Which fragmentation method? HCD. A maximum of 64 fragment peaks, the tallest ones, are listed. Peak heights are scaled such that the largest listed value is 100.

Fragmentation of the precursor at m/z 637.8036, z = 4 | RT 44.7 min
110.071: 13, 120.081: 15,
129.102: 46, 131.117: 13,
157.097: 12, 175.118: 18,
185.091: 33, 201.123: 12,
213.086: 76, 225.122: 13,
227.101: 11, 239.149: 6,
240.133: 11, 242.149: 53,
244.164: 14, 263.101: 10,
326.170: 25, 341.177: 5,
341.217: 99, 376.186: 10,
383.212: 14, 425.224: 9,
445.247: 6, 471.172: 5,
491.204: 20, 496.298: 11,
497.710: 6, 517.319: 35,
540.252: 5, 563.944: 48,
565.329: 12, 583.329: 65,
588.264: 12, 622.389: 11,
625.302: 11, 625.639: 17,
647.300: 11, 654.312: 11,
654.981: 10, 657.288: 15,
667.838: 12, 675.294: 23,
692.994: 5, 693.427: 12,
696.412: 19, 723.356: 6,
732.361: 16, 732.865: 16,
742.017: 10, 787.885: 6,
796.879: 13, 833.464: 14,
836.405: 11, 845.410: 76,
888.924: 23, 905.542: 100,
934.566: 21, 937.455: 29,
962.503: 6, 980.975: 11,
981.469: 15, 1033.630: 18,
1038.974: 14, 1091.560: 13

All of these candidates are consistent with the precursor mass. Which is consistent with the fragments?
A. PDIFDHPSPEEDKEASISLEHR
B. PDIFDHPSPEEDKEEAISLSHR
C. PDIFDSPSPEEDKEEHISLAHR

(C)
How many b and y ions does each candidate match? 6 for A, 6 for B and 22 for C.

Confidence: very strong
Ions assigned: 110.071 is immonium H, 120.081 is immonium F, 175.118 is y1, 185.091 is a2, 201.123 is int IS, 213.086 is b2, 227.101 is int PE, 263.101 is int FD, 326.170 is b3, 376.186 is int DIF, 383.212 is y3, 471.172 is int PEED, 496.298 is y4, 563.944 is y14+++, 583.329 is y5, 588.264 is b5, 625.302 is y16+++, 625.639 is y16+++ isotope, 647.300 is a6, 654.312 is y17+++, 657.288 is b6-H2O, 667.838 is y11++, 675.294 is b6, 696.412 is y6, 723.356 is y12-H2O++, 732.361 is y12++, 732.865 is y12++ isotope, 787.885 is y13-H2O++, 796.879 is y13++, 833.464 is y7, 836.405 is y14-H2O++, 845.410 is y14++, 888.924 is y15++, 937.455 is y16++, 962.503 is y8, 980.975 is y17++, 981.469 is y17++ isotope, 1091.560 is y9